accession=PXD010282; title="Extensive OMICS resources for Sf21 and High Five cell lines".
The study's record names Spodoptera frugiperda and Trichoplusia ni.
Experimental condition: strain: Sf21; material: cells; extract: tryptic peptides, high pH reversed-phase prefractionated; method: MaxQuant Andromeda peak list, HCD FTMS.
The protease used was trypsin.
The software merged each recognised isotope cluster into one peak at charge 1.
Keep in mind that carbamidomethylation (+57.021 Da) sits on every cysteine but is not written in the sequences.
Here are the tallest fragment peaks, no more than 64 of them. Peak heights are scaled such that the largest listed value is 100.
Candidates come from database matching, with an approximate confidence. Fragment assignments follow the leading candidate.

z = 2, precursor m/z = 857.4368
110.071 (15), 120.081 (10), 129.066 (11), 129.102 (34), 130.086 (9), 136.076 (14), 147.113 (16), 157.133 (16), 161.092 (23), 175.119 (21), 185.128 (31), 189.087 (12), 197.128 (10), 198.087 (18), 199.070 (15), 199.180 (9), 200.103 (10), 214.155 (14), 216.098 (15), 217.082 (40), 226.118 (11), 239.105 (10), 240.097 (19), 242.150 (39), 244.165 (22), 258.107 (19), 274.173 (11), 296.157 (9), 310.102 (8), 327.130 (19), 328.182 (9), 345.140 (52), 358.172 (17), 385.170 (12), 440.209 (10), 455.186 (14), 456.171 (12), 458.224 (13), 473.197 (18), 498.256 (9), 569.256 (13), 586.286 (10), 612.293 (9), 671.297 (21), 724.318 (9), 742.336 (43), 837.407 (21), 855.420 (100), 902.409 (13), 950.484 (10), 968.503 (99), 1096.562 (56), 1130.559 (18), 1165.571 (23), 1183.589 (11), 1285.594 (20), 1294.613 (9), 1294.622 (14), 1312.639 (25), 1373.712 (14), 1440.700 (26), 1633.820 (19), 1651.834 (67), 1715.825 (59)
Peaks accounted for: {"y2": 161.09, "b2-18": 226.12, "y3": 274.17, "int DNP": 327.13, "int QSE": 345.14, "b3": 358.17, "int PSEA": 385.17, "int IQSE": 458.22, "int QSEQ": 473.20, "int PSEAL": 498.26, "b6": 671.30, "b7": 742.34, "b8-18": 837.41, "b8": 855.42, "b9-18": 950.48, "b9": 968.50, "b10": 1096.56, "b11": 1183.59, "b12-18": 1294.62, "b12": 1312.64, "b13": 1440.70}
First choice: KDNPSEALIQSEQIAA, probability 99%
Precursor mass error: +0.6 ppm; Intensity explained: 44%; Cleavages seen: 10 of 15; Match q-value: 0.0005; Observed mass: 1712.859 Da; Termini: one end was not made by the enzyme; Stretches of unproven order: K1-N3, P4-E6